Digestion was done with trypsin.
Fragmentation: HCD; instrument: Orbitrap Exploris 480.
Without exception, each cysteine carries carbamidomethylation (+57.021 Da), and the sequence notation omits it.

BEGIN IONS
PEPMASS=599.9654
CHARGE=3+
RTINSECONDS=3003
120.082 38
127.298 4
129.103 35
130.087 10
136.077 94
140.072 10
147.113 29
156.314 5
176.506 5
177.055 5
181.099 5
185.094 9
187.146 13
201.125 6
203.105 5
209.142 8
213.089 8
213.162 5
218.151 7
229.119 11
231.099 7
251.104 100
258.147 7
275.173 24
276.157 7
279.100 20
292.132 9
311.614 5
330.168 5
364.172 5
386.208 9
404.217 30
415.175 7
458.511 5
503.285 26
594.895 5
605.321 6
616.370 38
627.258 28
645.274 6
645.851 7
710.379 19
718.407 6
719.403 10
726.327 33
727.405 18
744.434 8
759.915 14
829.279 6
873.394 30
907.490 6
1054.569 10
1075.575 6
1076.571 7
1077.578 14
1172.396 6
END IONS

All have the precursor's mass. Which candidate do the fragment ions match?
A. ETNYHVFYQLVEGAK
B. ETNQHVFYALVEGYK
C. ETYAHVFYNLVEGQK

A: ETNYHVFYQLVEGAK.

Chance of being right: 99%
Fragment ions: 147.113 y1; 218.151 y2; 275.173 y3; 404.217 y4; 503.285 y5; 616.370 y6; 744.434 y7; 907.490 y8; 1054.569 y9; 645.851 y11++; 231.099 b2; 645.274 b5; 129.103 y1-H2O; 130.087 y1-NH3; 201.125 y2-NH3; 258.147 y3-NH3; 386.208 y4-H2O; 727.405 y7-NH3; 213.089 b2-H2O; 627.258 b5-H2O; 726.327 b6-H2O; 873.394 b7-H2O; 203.105 a2; 213.162 internal-LV; 229.119 internal-VE; 292.132 internal-YQ; 415.175 internal-NYH; 120.082 immonium F; 136.077 immonium Y